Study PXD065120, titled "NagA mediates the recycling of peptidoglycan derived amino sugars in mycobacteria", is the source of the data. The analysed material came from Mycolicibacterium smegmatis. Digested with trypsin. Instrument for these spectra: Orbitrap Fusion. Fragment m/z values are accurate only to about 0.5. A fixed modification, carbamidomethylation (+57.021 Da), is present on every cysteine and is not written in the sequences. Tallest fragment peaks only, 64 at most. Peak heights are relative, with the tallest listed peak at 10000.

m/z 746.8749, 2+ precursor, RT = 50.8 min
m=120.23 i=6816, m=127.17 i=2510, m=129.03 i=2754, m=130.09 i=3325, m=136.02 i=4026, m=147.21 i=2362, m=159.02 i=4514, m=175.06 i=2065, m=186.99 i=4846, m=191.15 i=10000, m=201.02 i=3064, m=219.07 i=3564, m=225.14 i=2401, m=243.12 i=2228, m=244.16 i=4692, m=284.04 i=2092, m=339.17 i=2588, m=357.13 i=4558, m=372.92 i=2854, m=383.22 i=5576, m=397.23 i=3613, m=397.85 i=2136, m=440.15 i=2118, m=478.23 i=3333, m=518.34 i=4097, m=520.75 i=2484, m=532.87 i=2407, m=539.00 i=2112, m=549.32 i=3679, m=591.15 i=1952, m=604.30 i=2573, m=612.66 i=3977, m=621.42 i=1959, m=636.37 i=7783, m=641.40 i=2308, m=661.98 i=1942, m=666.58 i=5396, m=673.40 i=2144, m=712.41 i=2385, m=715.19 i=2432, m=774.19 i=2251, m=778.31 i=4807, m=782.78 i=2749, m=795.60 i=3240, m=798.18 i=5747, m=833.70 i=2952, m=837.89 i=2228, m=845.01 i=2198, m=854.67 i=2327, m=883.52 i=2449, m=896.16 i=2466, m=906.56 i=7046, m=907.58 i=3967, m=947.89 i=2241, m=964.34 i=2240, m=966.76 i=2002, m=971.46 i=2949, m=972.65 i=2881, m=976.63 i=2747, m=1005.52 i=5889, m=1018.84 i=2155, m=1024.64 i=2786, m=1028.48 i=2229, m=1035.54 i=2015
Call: EASSLVGAACAVTTR [probable, 90%]
PTMs: only the fixed ones; Chemical formula: C60H105N19O23S; Calculated monoisotopic mass: 1491.7351 Da; Explained intensity: 16%; Cleavages seen: 5 of 14; Measured neutral mass: 1491.735 Da
Fragment assignments: 175.06 [y1], 201.02 [b2], 357.13 [b4-H2O], 715.19 [b8], 778.31 [y7], 906.56 [y9], 907.58 [y9 13C], 1005.52 [y10]